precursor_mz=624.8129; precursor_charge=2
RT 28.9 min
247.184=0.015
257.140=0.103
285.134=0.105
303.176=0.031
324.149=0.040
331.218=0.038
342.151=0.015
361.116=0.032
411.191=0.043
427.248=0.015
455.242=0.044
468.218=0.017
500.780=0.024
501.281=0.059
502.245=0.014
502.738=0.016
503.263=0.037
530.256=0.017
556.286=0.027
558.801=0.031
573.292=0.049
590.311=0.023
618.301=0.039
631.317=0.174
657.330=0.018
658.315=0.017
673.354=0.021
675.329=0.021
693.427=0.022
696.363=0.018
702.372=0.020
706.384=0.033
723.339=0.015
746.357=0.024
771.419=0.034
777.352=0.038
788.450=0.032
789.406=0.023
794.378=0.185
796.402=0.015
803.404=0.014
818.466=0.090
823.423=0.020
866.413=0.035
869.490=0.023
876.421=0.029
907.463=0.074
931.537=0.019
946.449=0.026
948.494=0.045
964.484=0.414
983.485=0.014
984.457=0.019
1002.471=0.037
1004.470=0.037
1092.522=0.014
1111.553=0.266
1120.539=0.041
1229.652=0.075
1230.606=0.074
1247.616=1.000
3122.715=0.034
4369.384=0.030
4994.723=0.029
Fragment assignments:
mz,ion
257.140,a2
285.134,b2
303.176,y3
324.149,b3-H2O
342.151,b3
427.248,a4
455.242,b4
503.263,y5
556.286,y11++
590.311,a5
618.301,b5
631.317,y7
675.329,b6
746.357,b7
777.352,y8-NH3
794.378,y8
907.463,y9
946.449,b9
964.484,y10
1111.553,y11
Best hit: HFGLYGAAEAGR (0.99)
Elemental formula: C56H81N17O16
Precursor error: +5.2 ppm
Explained intensity: 42%
Backbone bonds with an ion: 8 of 11
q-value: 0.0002
Precursor neutral mass: 1247.611 Da
Order not fixed by the main ion series: A8-E9, A10-R12

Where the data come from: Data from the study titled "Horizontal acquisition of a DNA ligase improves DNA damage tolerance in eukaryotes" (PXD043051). The biological material was derived from Adineta vaga. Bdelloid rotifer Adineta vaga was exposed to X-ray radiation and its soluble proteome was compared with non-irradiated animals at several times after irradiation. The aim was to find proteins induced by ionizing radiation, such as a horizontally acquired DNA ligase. Conditions of this sample: material: whole animal soluble protein extract. The peptides result from digestion with trypsin. The mass spectrometer was timsTOF Pro.